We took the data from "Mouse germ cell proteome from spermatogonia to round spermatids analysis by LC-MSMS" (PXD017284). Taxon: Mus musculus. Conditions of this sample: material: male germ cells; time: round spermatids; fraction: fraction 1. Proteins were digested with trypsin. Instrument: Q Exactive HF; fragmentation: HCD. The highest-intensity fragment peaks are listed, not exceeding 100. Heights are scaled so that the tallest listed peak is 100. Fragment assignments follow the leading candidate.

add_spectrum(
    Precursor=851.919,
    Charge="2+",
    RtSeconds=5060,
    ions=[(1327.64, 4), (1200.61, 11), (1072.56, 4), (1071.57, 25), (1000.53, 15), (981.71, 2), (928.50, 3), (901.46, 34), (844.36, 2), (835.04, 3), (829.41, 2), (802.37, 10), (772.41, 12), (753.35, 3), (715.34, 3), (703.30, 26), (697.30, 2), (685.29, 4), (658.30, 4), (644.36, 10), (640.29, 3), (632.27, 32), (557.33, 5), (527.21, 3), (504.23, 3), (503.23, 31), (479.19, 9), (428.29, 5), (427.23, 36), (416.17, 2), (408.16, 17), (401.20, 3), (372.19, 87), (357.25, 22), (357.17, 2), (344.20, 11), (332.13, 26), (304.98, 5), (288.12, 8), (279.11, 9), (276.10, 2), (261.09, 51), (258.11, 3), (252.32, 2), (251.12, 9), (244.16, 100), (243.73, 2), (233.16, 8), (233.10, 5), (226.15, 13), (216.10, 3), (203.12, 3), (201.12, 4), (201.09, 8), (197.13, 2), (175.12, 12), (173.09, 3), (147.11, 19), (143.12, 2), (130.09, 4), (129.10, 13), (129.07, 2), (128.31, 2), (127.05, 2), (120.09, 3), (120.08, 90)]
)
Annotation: {"147.11": "y1", "244.16": "y2", "357.25": "y3", "428.29": "y4", "557.33": "y5", "644.36": "y6", "772.41": "y7", "901.46": "y8", "1000.53": "y9", "1071.57": "y10", "1200.61": "y11", "372.19": "b3", "503.23": "b4", "632.27": "b5", "703.30": "b6", "802.37": "b7", "129.10": "y1-H2O", "130.09": "y1-NH3", "226.15": "y2-H2O", "685.29": "b6-H2O", "197.13": "a2", "344.20": "a3", "173.09": "internal EA-CO", "201.09": "internal EA", "216.10": "internal QS", "233.10": "internal ME-CO", "251.12": "internal FM-CO", "258.11": "internal EQ", "261.09": "internal ME", "279.11": "internal FM", "288.12": "internal SEA", "332.13": "internal MEA", "357.17": "internal VEQ", "401.20": "internal SEAL", "408.16": "internal FME", "479.19": "internal FMEA", "120.08": "immonium F"}
Leading candidate: (-17.03)-QLFMEAVEQSEALPK 99%
Elemental formula: C76H119N17O25S | Theoretical neutral mass: 1701.8284 Da | Intensity explained: 85% | Bonds covered: 12 of 14 | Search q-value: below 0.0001 | Observed mass: 1701.823 Da